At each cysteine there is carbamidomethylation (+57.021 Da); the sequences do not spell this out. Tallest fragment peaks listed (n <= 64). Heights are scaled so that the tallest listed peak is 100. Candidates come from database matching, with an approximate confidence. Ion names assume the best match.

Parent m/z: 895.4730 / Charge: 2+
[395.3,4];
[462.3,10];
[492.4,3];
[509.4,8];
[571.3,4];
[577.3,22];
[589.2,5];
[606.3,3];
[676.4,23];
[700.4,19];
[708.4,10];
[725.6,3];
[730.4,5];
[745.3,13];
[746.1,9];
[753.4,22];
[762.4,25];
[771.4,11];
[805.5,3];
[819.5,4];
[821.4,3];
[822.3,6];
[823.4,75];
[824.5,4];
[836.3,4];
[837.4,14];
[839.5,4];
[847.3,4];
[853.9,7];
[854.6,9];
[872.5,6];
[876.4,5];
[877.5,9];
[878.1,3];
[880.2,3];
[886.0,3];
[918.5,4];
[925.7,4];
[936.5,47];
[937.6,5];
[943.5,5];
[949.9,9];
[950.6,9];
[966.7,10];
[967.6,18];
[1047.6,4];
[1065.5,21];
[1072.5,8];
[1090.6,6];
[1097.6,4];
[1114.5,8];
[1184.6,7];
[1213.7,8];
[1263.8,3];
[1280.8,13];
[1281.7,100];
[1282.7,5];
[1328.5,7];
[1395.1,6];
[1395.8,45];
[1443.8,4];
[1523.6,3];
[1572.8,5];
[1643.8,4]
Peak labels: 854.6: y7, 837.4: b7, 936.5: b8, 1643.8: y14-NH3, 819.5: b7-H2O, 918.5: b8-H2O, 1065.5: b9-H2O, 1443.8: b12-H2O, 937.6: b8+i
Matches:
- EDVFSKMVFHKIGPR | 60%
- something else | 40%
Neutral mass: 1788.931 Da

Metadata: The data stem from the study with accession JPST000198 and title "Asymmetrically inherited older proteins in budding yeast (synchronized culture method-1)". Biological source: Saccharomyces cerevisiae. Experimental condition: material: mother cells; treatment: alpha-factor synchronization; time: one cell cycle after G1 release; fraction: fraction 2. The proteins underwent trypsin digestion. The instrument was LTQ Orbitrap. Fragment m/z values are accurate only to about 0.5.